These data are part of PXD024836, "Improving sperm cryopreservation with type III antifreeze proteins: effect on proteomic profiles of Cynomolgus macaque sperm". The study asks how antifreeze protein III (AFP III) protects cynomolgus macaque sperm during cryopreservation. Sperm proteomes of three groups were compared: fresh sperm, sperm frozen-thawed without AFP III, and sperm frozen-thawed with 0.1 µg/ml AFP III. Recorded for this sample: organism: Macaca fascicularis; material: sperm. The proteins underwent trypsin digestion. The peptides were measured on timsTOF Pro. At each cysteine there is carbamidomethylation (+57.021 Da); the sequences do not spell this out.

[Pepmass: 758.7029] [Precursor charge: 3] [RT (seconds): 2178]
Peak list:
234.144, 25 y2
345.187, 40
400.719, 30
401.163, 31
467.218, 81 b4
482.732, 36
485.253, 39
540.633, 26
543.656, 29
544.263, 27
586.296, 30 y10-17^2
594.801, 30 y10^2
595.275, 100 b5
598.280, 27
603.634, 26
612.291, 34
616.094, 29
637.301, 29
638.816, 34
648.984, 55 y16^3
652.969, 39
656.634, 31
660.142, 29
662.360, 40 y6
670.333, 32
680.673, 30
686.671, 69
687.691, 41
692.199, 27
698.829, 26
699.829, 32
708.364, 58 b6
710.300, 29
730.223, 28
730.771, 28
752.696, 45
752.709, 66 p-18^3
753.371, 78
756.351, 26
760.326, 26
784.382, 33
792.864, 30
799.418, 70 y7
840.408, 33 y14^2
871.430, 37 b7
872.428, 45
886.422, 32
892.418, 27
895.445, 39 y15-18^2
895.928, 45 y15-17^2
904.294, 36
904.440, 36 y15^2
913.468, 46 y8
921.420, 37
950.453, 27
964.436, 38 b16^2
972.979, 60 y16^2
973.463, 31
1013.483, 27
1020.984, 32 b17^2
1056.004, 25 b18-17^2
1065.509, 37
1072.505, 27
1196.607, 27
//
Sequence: SELHQLYQSQFNHLDSLSK
Probability correct: 99%
Cleavages seen: 11 of 18
Observed mass: 2273.087 Da